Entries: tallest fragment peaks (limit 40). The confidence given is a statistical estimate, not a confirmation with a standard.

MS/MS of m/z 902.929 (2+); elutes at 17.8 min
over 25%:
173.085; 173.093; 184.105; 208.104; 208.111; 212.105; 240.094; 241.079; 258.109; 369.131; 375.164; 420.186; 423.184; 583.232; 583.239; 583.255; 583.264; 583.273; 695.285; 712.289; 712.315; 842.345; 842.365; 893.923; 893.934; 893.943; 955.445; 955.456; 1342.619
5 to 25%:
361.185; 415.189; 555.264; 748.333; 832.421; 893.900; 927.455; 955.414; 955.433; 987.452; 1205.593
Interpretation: QPPNYEMLKEEQEVA - 60%
Precursor neutral mass: 1803.843 Da
Peak annotations: 208.11: b2-H2O, 375.16: internal PNY, 420.19: b4-NH3, 583.26: b5-NH3, 712.29: b6-NH3, 748.33: internal PNYEML, 832.42: y7, 842.35: b7-H2O, 893.92: prec-H2O++, 955.43: b8-H2O, 1205.59: y10, 1342.62: b11-NH3

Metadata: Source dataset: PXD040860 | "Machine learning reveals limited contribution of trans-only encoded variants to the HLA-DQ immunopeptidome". Sample source (organism): Homo sapiens. Conditions of this sample: run type: fraction series; strain: IHW09023; material: HLA-homozygous B lymphoblastoid cells; medium: RPMI with 15% fetal bovine serum and sodium pyruvate; extract: HLA-DQ-bound peptides (SPVL3 antibody affinity eluate); fraction: RP-HPLC fraction 20. The peptides were not produced by a protease digestion step. Acquisition instrument: TripleTOF 5600.